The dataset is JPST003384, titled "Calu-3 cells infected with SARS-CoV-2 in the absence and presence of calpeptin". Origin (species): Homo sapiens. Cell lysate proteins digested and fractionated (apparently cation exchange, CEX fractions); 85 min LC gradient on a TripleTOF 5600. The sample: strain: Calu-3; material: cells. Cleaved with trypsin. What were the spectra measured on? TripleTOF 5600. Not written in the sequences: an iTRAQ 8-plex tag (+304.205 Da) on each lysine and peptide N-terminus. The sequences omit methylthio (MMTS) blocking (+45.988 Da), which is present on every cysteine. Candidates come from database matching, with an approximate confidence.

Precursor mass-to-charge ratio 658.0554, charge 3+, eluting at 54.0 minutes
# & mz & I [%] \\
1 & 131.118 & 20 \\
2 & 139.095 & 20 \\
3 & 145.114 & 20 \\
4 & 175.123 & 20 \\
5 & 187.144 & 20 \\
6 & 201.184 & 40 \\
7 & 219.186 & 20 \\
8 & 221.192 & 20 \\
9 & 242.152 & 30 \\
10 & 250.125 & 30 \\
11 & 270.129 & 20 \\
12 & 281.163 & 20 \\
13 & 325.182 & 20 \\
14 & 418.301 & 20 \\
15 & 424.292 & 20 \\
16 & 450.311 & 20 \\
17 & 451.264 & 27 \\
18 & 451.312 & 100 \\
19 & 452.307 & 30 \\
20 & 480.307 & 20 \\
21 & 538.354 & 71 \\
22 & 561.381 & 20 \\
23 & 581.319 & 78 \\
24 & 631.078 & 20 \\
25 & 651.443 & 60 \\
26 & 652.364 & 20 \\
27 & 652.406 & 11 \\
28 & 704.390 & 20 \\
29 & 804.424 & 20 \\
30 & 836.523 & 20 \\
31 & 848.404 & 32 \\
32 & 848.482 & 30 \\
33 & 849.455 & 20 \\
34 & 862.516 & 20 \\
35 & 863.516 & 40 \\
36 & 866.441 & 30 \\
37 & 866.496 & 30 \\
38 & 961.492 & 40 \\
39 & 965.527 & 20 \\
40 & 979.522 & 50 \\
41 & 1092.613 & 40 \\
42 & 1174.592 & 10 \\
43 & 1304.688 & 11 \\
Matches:
1) FEPTSILQTLSK, 99%
Mods: only the fixed ones; Molecular formula: C76[13C]14H150N20[15N]2O26; Monoisotopic mass: 1971.1502 Da; Error: -3.0 ppm; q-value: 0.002; Measured neutral mass: 1971.144 Da; Order not shown by the fragments: F1-E2, P3-S5, Q8-T9
Peak labels:
mz,ion
424.29,a1
451.31,y1
538.35,y2
581.32,b2
651.44,y3
652.36,precursor-NH3 3+
862.52,y5-H2O
863.52,y5-NH3
866.44,b5
979.52,b6
1092.61,b7
1304.69,b9-NH3